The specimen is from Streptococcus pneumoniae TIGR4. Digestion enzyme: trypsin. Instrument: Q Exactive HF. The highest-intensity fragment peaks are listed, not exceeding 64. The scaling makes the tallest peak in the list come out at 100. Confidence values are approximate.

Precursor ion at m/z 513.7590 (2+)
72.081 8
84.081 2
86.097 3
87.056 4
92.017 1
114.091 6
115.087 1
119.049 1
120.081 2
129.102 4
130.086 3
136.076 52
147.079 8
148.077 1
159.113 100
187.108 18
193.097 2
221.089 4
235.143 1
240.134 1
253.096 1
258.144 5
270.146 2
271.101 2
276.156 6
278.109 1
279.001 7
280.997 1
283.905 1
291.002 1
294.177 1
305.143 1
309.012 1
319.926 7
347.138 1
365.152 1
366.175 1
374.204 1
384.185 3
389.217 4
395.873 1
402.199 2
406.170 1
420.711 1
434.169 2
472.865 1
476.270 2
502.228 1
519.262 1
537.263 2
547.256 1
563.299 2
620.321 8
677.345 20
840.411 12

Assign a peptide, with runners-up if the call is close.
SVYGGSSIEK (near certain, 99%)

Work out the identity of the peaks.
a2 (159.113), Y immonium (136.076), y7 (677.345), b2 (187.108), y8 (840.411), V immonium (72.081), y6 (620.321), y2 (276.156), y2-H2O (258.144), y1-H2O (129.102), L/I immonium (86.097), y1-NH3 (130.086), y4 (476.270), K-NH3 immonium (84.081), y5 (563.299), y8^2 (420.711)

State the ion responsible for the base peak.
The peak at m/z 159.113 comes from a2, that is, the first 2 residues (SV), charge 1+, minus CO.

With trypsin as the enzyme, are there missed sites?
No missed cleavages.

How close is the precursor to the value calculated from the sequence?
The m/z should be 513.7587 in theory, so the error is +0.5 ppm.

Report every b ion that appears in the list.
b2.